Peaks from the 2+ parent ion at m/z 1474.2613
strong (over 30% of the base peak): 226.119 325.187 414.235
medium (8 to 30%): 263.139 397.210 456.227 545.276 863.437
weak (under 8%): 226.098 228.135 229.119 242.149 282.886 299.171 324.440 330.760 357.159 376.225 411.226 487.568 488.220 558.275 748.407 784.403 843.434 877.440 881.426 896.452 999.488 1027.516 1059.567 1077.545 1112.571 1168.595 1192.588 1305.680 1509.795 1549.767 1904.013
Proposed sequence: VYLQMLDLTDLDQLELIASEVMPQVA
Confidence in the match: fairly confident
Competing matches: none
Chemical formula: C131H215N29O43S2 | Monoisotopic mass: 2946.4970 Da | Explained intensity: 82% | Protein: Pyrimidine monooxygenase RutA (rutA, A0ABY3YWV0) | Location: 285-310 | Organism: Streptomyces rimosus | Precursor neutral mass: 2946.508 Da
Annotated peaks:
m/z 226.119: internal-PQ
m/z 228.135: internal-QV
m/z 229.119: internal-LD
m/z 242.149: internal-LQ
m/z 263.139: b2
m/z 299.171: y3-H2O
m/z 325.187: internal-PQV
m/z 357.159: internal-MPQ
m/z 376.225: b3
m/z 397.210: y4-NH3
m/z 414.235: y4
m/z 456.227: internal-VMPQ
m/z 488.220: internal-QMLD
m/z 545.276: y5
m/z 748.407: b6
m/z 863.437: b7
m/z 1027.516: y10-NH3
m/z 1192.588: b10
m/z 1305.680: b11
m/z 1509.795: y14-H2O

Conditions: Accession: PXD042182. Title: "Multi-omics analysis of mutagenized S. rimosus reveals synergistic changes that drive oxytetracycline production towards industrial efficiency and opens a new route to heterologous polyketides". Sample species: Streptomyces rimosus subsp. rimosus. Sample details: material: cells. Proteolysis was carried out with trypsin. Instrument used: Q Exactive HF. Where isotope peaks gave a fragment's charge, it was converted to its singly charged m/z.